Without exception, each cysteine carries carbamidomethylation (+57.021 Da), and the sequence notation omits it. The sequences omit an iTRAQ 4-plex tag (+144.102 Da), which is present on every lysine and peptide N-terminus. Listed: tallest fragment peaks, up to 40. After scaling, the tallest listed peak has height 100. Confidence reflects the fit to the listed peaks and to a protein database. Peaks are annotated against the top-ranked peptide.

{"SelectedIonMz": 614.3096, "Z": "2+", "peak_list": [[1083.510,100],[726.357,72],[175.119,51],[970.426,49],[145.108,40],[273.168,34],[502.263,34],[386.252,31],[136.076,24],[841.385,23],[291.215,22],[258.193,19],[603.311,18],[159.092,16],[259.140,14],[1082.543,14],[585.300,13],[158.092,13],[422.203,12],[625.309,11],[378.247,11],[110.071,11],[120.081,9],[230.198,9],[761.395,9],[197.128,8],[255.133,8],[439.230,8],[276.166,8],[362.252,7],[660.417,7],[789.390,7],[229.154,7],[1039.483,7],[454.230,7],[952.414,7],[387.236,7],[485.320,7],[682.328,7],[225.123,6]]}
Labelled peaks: 175.119 (y1 +R); 276.166 (y2 +T); 439.230 (y3 +Y); 625.309 (y4 +W); 726.357 (y5 +T); 841.385 (y6 +D); 970.426 (y7 +E); 258.193 (b1 +L); 387.236 (b2 +E); 502.263 (b3 +D); 603.311 (b4 +T); 789.390 (b5 +W); 158.092 (y1-NH3); 259.140 (y2-NH3); 422.203 (y3-NH3); 952.414 (y7-H2O); 585.300 (b4-H2O); 230.198 (a1); 761.395 (a5); 136.076 (imm Y); 159.092 (imm W); 145.108 (tag ion)
Assignment: LEDTWYTR
Estimated probability: 0.99
Modified residues: only the fixed ones
Elemental formula: C53[13C]3H82N13[15N]O17
Theoretical neutral mass: 1226.6053 Da
Precursor error: -0.6 ppm
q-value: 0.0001
Taxon: Mus musculus

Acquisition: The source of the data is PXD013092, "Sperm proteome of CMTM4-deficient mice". The sample is from Mus musculus. Sample details: material: sperm; itraq mix: Cmtm4 knockout and wild type. The sample was digested using trypsin. Spectra from Q Exactive.